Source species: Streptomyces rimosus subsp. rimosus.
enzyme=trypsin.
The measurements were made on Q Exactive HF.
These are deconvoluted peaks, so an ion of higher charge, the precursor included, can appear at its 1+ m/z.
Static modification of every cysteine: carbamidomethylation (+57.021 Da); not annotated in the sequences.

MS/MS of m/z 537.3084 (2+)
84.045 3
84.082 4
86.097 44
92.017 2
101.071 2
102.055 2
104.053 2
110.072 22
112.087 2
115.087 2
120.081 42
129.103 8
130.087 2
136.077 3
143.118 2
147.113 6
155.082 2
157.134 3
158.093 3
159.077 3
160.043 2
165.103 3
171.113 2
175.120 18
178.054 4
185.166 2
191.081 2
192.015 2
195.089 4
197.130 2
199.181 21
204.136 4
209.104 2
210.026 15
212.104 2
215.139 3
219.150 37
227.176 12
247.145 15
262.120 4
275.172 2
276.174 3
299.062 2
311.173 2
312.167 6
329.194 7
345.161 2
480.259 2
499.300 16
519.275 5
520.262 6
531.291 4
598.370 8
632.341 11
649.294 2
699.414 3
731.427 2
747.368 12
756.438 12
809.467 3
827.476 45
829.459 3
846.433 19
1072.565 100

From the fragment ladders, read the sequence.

The precursor sits at m/z 537.3084 with charge 2+, so the neutral mass is 1072.602 Da.

y series, C-terminal end first, starting from the mass of water plus a proton (19.018):
y1 175.120: +156.102 = R
y3 329.194: +154.074 = perhaps G + P (order unknown)
y5 499.300: +170.106 = perhaps A + V, or G + L/I (order unknown)
y6 598.370: +99.070 = V
y7 699.414: +101.044 = T
y8 756.438: +57.024 = G
y9 827.476: +71.038 = A
Taking the last y ion from MH+ leaves 246.13 = perhaps F + V (order unknown)

We read the b series from the N-terminus, starting from a proton (1.007):
b2 247.145: +246.138 = perhaps F + V (order unknown)
b? 632.341: +385.196 = a stretch of undetermined residues

The complement of y 499.300 lies 57.02 from b 632.341: G
The complement of y 329.194 lies 113.08 from b 632.341: L/I

Reading, N- to C-terminus: [gap 246.138]AGTVGL[gap 154.074]R (unresolved stretches are given as masses). Each L may be isoleucine.

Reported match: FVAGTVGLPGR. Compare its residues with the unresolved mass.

FV weighs 246.137, for the gap of 246.138.
PG weighs 154.074, for the gap of 154.074.
The peptide's calculated mass is 1072.603 Da.

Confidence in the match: 99%
Peak annotations:
| m/z | ion |
|---|---|
| 86.097 | imm. L/I |
| 112.087 | imm. R-NH3 |
| 120.081 | imm. F |
| 143.118 | internal VA-CO |
| 155.082 | internal PG |
| 158.093 | y1-NH3 |
| 159.077 | internal GT |
| 171.113 | internal VA |
| 175.120 | y1 |
| 219.150 | a2 |
| 247.145 | b2 |
| 312.167 | y3-NH3 |
| 329.194 | y3 |
| 499.300 | y5 |
| 598.370 | y6 |
| 632.341 | b7 |
| 699.414 | y7 |
| 756.438 | y8 |
| 809.467 | y9-H2O |
| 827.476 | y9 |